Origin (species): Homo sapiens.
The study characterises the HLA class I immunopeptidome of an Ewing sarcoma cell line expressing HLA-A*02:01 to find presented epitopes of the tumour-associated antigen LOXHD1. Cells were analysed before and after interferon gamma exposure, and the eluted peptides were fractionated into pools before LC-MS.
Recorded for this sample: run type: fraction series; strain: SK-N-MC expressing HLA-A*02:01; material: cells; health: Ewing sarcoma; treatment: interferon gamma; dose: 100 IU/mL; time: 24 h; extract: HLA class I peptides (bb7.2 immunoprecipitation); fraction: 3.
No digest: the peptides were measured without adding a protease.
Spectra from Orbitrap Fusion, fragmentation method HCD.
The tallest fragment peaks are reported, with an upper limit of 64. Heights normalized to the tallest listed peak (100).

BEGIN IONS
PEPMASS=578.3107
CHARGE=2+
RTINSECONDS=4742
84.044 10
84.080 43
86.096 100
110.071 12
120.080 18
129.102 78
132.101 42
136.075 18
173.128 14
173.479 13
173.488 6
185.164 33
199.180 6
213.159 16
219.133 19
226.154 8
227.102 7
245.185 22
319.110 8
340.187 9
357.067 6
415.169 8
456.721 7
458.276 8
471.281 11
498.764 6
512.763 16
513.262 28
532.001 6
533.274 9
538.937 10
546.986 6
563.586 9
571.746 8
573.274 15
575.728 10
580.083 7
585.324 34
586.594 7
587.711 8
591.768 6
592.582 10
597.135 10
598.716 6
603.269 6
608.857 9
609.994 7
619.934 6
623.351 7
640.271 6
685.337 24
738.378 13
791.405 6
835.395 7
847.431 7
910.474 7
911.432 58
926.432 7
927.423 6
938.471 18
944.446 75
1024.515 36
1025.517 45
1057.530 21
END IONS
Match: KVFM[Oxidation]YPELL (0.90)
Modifications: oxidation on M4 | Explained intensity: 42%
Peak assignments:
84.044	immonium E-H2O
84.080	immonium K-NH3
86.096	immonium L/I
120.080	immonium F
132.101	y1
136.075	immonium Y
245.185	y2
340.187	internal PEL
458.276	b4-CH4SO
471.281	y4
512.763	b8++
685.337	b5
847.431	b7-CH4SO
911.432	b7
1024.515	b8
1025.517	b8 isotope